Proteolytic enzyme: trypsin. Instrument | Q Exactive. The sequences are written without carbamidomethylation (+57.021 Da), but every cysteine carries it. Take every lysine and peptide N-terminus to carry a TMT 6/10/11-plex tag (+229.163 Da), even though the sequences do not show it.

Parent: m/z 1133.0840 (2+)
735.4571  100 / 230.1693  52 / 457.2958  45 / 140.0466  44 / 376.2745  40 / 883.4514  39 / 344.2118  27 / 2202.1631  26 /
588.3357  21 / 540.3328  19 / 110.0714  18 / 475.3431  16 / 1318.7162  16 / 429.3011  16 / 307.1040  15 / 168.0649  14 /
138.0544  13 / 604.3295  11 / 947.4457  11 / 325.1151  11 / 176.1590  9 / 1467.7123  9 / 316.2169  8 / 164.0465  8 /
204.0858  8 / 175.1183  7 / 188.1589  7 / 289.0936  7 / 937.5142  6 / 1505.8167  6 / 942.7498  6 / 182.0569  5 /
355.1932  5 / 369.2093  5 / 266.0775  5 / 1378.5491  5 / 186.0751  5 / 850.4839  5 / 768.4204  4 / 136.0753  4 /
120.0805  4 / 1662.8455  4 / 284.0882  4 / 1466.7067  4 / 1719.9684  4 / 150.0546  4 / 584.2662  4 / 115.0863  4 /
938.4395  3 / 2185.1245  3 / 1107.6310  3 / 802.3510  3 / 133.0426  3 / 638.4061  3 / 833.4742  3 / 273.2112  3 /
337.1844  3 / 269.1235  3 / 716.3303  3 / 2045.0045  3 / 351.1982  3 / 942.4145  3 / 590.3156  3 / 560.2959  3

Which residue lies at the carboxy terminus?
K, lysine.

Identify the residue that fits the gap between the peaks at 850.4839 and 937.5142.
A gap of 87.0303 fits serine (S), residue mass 87.0320.

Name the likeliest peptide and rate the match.
NLMPM[Oxidation]DPNGLSDPYVK, probable; alternatively NLM[Oxidation]PMDPNGLSDPYVK, outside chance
The peaks do not settle the modification site.

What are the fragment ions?
immonium Y 136.0753
tag ion 230.1693
int(PNG) 269.1235
a1 316.2169
b1 344.2118
y1 376.2745
a2 429.3011
b2 457.2958
y2 475.3431
int(PNGLSD) 584.2662
b3 588.3357
y3 638.4061
y4 735.4571
b5-CH4SO 768.4204
y5 850.4839
b6-CH4SO 883.4514
y6 937.5142
b6 947.4457
y8 1107.6310
y10 1318.7162
b12-CH4SO 1466.7067